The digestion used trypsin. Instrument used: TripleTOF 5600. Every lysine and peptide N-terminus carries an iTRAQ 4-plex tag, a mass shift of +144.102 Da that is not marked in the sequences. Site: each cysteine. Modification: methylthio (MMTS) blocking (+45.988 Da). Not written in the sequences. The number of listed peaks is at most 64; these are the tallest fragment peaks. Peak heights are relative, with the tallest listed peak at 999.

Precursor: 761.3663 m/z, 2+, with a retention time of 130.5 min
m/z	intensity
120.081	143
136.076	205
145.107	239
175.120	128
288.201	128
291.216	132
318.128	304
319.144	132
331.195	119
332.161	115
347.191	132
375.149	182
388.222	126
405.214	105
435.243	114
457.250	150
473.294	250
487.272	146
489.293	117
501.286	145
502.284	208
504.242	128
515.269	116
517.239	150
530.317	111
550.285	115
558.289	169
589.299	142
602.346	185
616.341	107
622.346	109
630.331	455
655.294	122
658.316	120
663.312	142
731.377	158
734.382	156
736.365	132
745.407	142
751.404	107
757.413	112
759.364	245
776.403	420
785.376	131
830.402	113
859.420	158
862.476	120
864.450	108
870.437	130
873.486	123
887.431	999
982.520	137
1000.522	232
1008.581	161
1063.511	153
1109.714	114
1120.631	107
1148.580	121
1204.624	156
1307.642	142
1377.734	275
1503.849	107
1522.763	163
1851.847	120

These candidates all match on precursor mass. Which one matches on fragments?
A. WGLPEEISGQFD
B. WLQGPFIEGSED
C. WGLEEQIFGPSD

(C)

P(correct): 0.99
Annotation: 120.081 -> imm(F) | 145.107 -> whole tag | 318.128 -> y3 | 331.195 -> b1 | 375.149 -> y4 | 473.294 -> a3 | 501.286 -> b3 | 630.331 -> b4 | 731.377 -> a5 | 759.364 -> b5 | 887.431 -> b6 | 982.520 -> b7-H2O | 1000.522 -> b7 | 1204.624 -> b9